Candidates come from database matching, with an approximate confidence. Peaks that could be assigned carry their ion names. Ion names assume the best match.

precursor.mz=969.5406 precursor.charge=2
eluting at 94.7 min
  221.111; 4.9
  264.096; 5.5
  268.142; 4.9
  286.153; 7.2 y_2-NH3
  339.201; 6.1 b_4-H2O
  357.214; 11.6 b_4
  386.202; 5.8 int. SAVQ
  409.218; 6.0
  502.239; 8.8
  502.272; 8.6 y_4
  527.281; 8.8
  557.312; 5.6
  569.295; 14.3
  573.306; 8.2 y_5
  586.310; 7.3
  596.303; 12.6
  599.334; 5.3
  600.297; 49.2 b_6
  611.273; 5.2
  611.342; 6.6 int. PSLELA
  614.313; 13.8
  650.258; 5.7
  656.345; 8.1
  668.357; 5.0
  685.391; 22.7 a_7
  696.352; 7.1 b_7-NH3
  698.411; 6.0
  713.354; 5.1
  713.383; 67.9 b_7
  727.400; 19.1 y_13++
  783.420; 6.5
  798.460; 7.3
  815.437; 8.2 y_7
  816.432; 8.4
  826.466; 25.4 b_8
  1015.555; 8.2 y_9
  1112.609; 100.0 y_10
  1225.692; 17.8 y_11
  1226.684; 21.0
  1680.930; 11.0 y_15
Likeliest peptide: VSAVQDILPSLELAAQQR (confident)
Formula: C84H144N24O28
Error: +4.4 ppm
Explained intensity: 69%
From protein: Heat shock protein 60, mitochondrial (hsp60, Q09864)
Position in protein: 258-275

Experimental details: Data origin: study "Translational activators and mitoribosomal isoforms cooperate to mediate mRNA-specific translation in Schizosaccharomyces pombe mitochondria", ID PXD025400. Sample species: Schizosaccharomyces pombe 927. Experimental condition: material: mitochondria; extract: anti-cMyc immunoprecipitate. The digestion used trypsin. These spectra were measured on timsTOF Pro.